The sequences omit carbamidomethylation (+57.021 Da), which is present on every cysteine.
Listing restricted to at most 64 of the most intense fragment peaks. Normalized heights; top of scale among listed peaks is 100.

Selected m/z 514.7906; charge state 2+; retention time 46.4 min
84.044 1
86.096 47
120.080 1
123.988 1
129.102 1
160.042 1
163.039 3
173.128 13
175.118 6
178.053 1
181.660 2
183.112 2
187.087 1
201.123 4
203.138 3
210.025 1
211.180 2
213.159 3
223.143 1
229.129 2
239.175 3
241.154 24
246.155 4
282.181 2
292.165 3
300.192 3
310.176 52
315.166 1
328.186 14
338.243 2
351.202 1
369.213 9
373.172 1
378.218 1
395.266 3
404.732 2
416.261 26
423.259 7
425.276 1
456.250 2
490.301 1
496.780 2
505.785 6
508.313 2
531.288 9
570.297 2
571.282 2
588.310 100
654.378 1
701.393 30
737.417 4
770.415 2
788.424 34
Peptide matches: {"(+27.99)-VLSIGDGIAR": "85%"}
Modifications: formylation on the N-terminus
Chemical formula: C44H77N13O15
Precursor mass error: +0.4 ppm
Share of listed intensity explained: 87%
From protein: ATP synthase F(1) complex subunit alpha, mitochondrial (Atp5f1a, Q03265)
Position in protein: 74-83
Precursor neutral mass: 1027.567 Da
Annotated peaks: Imm-L/I (86.10), internal-LS-CO (173.13), y1 (175.12), internal-LS-H2O (183.11), internal-LS (201.12), a2 (213.16), b2-H2O (223.14), y2-NH3 (229.13), b2 (241.15), y2 (246.16), a3 (300.19), b3-H2O (310.18), b3 (328.19), y7 2+ (351.20), internal-SIGD (373.17), y4 (416.26), b4-H2O (423.26), p-H2O 2+ (505.79), y5 (531.29), y6-H2O (570.30), y6-NH3 (571.28), y6 (588.31), y7 (701.39), y8-H2O (770.42), y8 (788.42)

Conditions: The sample analysed here came from Mus musculus. Recorded for this sample: material: keratinocytes; genotype: Cre-inducible TurboID-MAP3K1 transgenic. Cleaved with trypsin. Instrument used: Orbitrap Eclipse. Fragmentation used: HCD.